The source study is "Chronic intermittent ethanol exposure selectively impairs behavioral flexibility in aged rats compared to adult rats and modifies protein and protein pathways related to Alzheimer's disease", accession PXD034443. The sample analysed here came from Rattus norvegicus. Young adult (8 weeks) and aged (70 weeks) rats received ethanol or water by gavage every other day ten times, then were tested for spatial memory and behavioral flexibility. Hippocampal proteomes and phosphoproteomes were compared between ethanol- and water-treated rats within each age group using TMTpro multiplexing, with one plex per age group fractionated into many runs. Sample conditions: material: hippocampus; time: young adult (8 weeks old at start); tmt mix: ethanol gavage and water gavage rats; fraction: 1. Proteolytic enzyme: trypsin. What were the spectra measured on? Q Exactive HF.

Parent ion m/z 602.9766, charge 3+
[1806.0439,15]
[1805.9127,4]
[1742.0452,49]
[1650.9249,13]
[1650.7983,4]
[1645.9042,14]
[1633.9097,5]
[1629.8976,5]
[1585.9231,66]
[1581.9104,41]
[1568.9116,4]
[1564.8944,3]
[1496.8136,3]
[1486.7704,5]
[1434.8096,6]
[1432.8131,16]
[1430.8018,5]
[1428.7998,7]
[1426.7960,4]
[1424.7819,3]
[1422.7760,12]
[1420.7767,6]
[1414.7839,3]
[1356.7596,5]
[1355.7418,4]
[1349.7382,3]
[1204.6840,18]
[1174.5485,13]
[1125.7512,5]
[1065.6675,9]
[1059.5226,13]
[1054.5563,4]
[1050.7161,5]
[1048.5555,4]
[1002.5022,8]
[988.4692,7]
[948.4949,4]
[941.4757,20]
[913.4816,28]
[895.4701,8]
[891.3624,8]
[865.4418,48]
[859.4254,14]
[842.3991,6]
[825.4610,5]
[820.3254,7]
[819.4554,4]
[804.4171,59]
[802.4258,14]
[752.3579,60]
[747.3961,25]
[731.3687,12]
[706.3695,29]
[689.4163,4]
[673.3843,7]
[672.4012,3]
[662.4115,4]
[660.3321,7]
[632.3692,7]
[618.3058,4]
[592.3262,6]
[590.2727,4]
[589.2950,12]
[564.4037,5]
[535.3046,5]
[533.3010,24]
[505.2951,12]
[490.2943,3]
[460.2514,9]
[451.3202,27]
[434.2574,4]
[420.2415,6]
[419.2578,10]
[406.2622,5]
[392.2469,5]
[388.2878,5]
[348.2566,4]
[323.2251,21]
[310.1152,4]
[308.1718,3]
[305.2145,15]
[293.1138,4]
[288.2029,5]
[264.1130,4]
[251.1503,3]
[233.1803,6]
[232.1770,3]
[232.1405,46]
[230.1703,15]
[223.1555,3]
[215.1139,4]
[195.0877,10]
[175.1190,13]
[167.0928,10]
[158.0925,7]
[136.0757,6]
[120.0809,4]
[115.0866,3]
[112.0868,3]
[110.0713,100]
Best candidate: [TMTpro]-TEGNLEQANEELR
Probability correct: 90%
Modified residues: a TMTpro tag on the N-terminus; Error: -0.0 ppm; Observed mass: 1805.908 Da
What each peak is:
ion	m/z
immonium R-NH3	112.0868
y1-NH3	158.0925
y1	175.1190
y2	288.2029
intact tag	305.2145
b1	406.2622
b2	535.3046
b3	592.3262
y5	660.3321
b4	706.3695
y6	731.3687
b5-NH3	802.4258
b5	819.4554
y7-NH3	842.3991
y7	859.4254
b6	948.4949
y8	988.4692
b7-NH3	1059.5226